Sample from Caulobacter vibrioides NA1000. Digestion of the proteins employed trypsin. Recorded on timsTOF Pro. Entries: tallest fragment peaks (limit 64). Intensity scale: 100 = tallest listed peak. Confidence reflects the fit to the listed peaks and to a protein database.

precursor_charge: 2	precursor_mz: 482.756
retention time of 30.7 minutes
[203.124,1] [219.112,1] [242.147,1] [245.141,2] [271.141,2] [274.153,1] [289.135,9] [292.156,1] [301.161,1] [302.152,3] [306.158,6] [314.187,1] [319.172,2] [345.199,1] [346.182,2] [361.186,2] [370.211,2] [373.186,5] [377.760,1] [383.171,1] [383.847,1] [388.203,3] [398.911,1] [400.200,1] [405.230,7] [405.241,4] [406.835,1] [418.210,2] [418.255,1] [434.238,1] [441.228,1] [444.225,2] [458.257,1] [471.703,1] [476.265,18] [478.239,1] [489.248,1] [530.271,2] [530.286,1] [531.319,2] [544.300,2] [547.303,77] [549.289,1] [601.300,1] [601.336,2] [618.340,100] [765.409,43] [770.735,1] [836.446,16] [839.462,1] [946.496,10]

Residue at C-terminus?
Arginine (R).

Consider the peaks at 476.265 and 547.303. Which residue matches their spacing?
Peak-to-peak difference 71.038; matches alanine (A), residue mass 71.037.

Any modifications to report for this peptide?
Nope.

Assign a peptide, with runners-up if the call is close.
GAAFAAAVMR
Match confidence: confident
Also possible: none

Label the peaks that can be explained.
618.340 y6; 547.303 y5; 765.409 y7; 476.265 y4; 836.446 y8; 289.135 y2-17; 405.230 y3; 306.158 y2; 388.203 y3-17; 302.152 int AVM; 361.186 int AAFA; 418.210 b5; 530.271 y5-17; 489.248 b6; 219.112 int AF; 400.200 b5-18; 274.153 y5(2+); 458.257 y4-18; 301.161 y6-17(2+)

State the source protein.
ATP-grasp domain protein (CCNA_03848, A0A0H3CDC5), residues 273 to 282.

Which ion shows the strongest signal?
That peak, m/z 618.340, is y6: the last 6 residues (AAAVMR), charge 1+.

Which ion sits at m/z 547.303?
The m/z 547.303 peak is y5, meaning the last 5 residues (AAVMR), charge 1+.

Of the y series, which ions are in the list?
y2, y3, y4, y5, y6, y7 and y8.